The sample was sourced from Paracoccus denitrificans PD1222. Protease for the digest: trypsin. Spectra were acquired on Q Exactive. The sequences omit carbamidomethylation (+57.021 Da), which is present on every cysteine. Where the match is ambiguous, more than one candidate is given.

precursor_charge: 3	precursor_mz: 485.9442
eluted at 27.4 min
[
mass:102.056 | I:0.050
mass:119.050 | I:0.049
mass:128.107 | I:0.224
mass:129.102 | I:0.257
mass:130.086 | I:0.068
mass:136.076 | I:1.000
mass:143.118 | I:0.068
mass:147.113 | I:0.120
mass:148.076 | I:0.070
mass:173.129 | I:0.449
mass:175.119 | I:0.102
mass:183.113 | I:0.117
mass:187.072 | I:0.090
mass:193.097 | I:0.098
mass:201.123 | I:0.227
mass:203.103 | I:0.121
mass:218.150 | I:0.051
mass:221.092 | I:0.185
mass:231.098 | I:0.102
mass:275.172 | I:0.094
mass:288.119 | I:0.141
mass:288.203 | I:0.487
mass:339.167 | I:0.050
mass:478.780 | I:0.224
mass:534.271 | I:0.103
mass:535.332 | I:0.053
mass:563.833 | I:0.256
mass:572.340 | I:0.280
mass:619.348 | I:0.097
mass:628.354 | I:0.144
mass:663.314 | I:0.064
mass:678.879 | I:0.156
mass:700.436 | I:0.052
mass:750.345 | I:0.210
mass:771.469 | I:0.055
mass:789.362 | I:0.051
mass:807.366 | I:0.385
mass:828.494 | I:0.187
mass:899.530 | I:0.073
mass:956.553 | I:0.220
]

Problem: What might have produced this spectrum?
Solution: VTEGLGAGAKPSIGAK (0.99)

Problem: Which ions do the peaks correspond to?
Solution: {"102.056": "imm. E", "129.102": "y1-H2O", "130.086": "y1-NH3", "147.113": "y1", "173.129": "a2", "183.113": "b2-H2O", "187.072": "internal-EG", "201.123": "b2", "203.103": "internal-TE-CO", "218.150": "y2", "231.098": "internal-TE", "275.172": "y3", "288.119": "internal-TEG", "478.780": "y11²⁺", "563.833": "y13²⁺", "572.340": "y6", "619.348": "y14-H2O²⁺", "628.354": "y14²⁺", "678.879": "y15²⁺", "700.436": "y7", "771.469": "y8", "828.494": "y9", "899.530": "y10", "956.553": "y11"}
Likely also present: YGSEMDIR, 2+, precursor 485.72. Ions: y1 175.119, b2 221.092, y2 288.203, y4 534.271, y5 663.314, y6 750.345, y7 807.366